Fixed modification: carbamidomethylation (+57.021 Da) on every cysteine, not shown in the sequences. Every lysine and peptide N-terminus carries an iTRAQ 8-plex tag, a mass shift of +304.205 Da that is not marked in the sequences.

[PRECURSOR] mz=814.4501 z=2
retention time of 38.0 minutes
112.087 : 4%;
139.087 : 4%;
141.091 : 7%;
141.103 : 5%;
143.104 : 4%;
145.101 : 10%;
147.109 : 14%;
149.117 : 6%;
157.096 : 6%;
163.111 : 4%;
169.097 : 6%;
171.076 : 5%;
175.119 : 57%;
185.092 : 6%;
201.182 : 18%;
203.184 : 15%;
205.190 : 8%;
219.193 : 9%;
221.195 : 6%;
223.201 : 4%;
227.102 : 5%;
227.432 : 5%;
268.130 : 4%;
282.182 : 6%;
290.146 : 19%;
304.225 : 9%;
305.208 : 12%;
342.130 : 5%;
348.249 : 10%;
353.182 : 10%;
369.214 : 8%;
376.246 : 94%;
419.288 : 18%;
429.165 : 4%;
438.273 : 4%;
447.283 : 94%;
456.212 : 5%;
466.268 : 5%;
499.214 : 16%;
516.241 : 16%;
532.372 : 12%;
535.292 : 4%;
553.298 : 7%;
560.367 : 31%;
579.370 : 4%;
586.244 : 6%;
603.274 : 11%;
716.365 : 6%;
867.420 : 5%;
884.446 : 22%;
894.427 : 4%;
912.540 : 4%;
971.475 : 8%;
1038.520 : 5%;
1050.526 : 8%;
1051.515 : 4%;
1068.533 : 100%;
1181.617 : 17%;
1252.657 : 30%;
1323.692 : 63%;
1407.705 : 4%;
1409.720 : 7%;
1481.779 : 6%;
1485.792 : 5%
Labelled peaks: 175.12 (y_1), 290.15 (y_2), 516.24 (y_4), 603.27 (y_5), 716.37 (y_6), 884.45 (y_8), 971.48 (y_9), 1068.53 (y_10), 1181.62 (y_11), 1252.66 (y_12), 376.25 (b_1), 447.28 (b_2), 560.37 (b_3), 912.54 (b_7), 499.21 (y_4-NH3), 586.24 (y_5-NH3), 867.42 (y_8-NH3), 1050.53 (y_10-H2O), 1051.52 (y_10-NH3), 348.25 (a_1), 419.29 (a_2), 532.37 (a_3), 141.10 (int(PA-CO)), 157.10 (int(PS-CO)), 169.10 (int(PA)), 185.09 (int(PS)), 227.10 (int(PE)), 282.18 (int(ALP)), 342.13 (int(PED)), 353.18 (int(PSPA)), 369.21 (int(ALPS)), 466.27 (int(PSPAL)), 553.30 (int(PSPALS)), 112.09 (immonium R-NH3)
Candidate sequences:
- AALPSPALSPEDR: 99%
Theoretical neutral mass: 1626.8884 Da
Share of listed intensity explained: 72%
Cleavages seen: 10 of 12
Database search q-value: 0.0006
Species: Capra hircus
Observed mass: 1626.886 Da
Residues the ladder does not order: P6-A7, P10-E11

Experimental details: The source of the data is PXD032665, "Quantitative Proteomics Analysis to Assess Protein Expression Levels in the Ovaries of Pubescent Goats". Species of origin: Capra hircus. Proteins were cut into peptides with trypsin. Which instrument? Q Exactive HF.